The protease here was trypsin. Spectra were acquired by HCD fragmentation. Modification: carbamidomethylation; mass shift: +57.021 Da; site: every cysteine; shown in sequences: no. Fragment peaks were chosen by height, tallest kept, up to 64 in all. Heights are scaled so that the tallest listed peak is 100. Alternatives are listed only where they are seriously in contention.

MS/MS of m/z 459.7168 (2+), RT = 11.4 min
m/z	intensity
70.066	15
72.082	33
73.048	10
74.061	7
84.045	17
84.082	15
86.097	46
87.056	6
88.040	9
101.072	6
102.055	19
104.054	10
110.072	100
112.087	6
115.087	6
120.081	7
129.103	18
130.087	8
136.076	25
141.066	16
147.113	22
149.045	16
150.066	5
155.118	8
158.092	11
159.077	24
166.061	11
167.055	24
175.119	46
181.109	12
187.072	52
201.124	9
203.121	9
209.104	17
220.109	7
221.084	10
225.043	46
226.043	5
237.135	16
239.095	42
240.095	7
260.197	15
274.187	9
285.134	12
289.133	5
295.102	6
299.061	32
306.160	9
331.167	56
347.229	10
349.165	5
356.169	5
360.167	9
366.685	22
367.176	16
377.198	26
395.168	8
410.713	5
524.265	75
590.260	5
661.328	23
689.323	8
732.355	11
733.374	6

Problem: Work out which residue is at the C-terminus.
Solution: R (arginine).

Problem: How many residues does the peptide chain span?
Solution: 8 residues long.

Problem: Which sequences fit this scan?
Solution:
#1 GEAHFAMR | 99%

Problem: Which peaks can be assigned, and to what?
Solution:
mz,ion
175.119,y1
306.160,y2
377.198,y3
524.265,y4
661.328,y5
331.167,y5²⁺
366.685,y6²⁺
187.072,b2
395.168,b4
158.092,y1-NH3
289.133,y2-NH3
360.167,y3-NH3
159.077,a2
367.176,a4
181.109,int. AH-CO
209.104,int. AH
285.134,int. HF
84.045,Imm-E-H2O
102.055,Imm-E
104.054,Imm-M
110.072,Imm-H
112.087,Imm-R-NH3
120.081,Imm-F

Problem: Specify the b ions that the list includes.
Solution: b2 and b4.

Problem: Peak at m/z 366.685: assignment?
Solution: Ion y6²⁺ is the peak at m/z 366.685: the last 6 residues (AHFAMR), charge 2+.